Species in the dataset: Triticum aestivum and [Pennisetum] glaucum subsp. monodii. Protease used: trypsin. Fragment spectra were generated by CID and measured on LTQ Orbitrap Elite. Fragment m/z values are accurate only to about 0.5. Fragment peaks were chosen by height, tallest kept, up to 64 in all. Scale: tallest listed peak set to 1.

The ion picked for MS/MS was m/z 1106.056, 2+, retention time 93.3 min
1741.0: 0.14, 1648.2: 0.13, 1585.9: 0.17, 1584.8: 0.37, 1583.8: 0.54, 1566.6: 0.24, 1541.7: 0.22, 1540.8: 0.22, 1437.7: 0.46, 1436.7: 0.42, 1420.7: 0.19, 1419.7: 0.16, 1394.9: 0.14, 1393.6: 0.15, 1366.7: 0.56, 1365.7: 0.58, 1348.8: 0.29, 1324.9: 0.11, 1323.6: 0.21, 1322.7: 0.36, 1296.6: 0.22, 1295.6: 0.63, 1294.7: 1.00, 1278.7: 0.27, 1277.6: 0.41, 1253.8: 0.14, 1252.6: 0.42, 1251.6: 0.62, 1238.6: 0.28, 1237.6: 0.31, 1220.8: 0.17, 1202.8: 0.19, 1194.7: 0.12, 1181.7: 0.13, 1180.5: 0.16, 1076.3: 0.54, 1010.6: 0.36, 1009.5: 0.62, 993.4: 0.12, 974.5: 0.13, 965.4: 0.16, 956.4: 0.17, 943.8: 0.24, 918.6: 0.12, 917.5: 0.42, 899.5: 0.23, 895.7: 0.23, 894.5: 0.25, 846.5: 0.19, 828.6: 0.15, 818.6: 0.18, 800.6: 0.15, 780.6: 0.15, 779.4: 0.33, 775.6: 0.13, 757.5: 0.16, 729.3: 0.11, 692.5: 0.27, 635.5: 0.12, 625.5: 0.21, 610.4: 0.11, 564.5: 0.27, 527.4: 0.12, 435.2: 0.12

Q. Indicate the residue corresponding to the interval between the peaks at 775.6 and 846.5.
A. A gap of 70.9 fits alanine (A), residue mass 71.0.

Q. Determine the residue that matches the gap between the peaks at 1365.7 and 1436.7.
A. The interval measures 71.0 and matches alanine (A), residue mass 71.0.

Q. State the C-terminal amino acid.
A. R = arginine.

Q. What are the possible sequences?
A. ALVTSGVFAAGGK[Carbamyl]DDSGAELFR (prob. 90%)

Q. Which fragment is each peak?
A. 435.2 [y3], 564.5 [y4], 610.4 [b7-H2O], 635.5 [y5], 692.5 [y6], 757.5 [b8-H2O], 775.6 [b8], 779.4 [y7], 780.6 [y7+i], 818.6 [a9], 828.6 [b9-H2O], 846.5 [b9], 894.5 [y8], 899.5 [b10-H2O], 917.5 [b10], 918.6 [b10+i], 974.5 [b11], 1009.5 [y9], 1010.6 [y9+i], 1180.5 [y10], 1181.7 [y10+i], 1202.8 [b13], 1237.6 [y11], 1238.6 [y11+i], 1277.6 [y12-NH3], 1278.7 [y12-NH3+i], 1294.7 [y12], 1295.6 [y12+i], 1365.7 [y13], 1366.7 [y13+i], 1419.7 [y14-NH3], 1436.7 [y14], 1437.7 [y14+i], 1583.8 [y15], 1584.8 [y15+i]

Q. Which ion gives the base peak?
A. The identity of the m/z 1294.7 peak is y12: the last 12 residues (GGKDDSGAELFR), charge 1+.

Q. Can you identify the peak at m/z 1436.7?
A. The peak at m/z 1436.7 is assigned to y14, which represents the last 14 residues (AAGGKDDSGAELFR), charge 1+.